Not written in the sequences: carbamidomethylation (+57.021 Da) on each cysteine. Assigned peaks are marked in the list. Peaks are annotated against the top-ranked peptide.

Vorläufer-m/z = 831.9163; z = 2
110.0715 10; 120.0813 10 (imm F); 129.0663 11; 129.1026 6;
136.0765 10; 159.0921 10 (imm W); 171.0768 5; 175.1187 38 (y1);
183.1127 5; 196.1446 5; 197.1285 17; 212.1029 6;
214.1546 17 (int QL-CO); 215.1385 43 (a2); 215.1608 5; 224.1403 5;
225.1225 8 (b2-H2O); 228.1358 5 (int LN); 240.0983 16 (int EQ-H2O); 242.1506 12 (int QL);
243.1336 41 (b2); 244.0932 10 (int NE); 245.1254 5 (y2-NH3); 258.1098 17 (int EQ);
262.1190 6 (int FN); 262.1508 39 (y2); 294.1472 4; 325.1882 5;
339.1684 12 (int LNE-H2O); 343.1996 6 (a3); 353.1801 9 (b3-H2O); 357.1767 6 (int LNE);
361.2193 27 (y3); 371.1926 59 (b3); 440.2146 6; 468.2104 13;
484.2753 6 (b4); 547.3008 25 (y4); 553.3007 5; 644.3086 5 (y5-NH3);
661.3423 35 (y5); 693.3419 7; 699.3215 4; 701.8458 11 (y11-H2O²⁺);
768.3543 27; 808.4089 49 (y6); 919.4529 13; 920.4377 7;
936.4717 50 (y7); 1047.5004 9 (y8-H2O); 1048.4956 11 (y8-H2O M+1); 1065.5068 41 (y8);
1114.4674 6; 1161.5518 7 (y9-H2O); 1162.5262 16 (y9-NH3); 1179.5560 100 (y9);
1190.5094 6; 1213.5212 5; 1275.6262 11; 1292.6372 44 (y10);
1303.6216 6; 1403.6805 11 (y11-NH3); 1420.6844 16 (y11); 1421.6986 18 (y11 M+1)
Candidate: LEQLNEQFNWVSR
Posterior probability: 99%
Molecular formula: C74H111N21O23
Error: +1.1 ppm
Share of listed intensity explained: 80%
Bond coverage: 11 of 12
Source protein: Clusterin (CLU, P10909)
Protein positions: 359-371
Taxon: Homo sapiens
Residues the ladder does not order: L1-E2

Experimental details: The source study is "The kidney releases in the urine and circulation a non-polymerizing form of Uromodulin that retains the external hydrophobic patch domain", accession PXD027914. The material is from Homo sapiens. Sample details: material: urine; method: Orbitrap Exploris 480, FAIMS 3 compensation voltages, 180 min gradient. Enzyme: trypsin. The method of fragmentation was HCD.